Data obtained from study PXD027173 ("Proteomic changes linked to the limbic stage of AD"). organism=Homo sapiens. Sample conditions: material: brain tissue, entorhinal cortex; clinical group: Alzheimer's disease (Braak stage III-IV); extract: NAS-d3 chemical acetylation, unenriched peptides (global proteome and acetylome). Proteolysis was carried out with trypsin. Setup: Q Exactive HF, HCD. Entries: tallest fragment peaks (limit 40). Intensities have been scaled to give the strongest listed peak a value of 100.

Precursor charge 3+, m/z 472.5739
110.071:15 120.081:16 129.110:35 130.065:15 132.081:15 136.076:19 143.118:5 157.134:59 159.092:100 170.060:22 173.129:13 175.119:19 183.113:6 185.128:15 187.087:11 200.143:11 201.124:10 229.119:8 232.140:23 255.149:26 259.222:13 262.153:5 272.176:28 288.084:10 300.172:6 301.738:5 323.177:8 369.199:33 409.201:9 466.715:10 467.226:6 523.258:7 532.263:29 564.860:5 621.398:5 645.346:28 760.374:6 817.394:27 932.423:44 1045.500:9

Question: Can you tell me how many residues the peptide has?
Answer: 12 residues.

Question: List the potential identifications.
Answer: ALWLDGDLYHGR
Probability: 99%
Also possible: none close

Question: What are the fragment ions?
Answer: {"imm. W": 159.092, "a2": 157.134, "y8": 932.423, "y3": 369.199, "y4": 532.263, "internal LW-CO": 272.176, "y5": 645.346, "y7": 817.394, "y2": 232.140, "imm. Y": 136.076, "y1": 175.119, "imm. H": 110.071, "b2": 185.128, "internal DGD": 288.084, "internal LD-CO": 201.124, "y8++": 466.715, "y7++": 409.201, "y9": 1045.500, "internal LD": 229.119, "y5++": 323.177, "y9++": 523.258, "y6": 760.374, "internal LW": 300.172}

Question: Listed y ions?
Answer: y1, y2, y3, y4, y5, y6, y7, y8 and y9.

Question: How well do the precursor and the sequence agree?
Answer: Referenced to the computed m/z of 472.5737, the error is +0.4 ppm.

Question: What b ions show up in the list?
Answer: b2.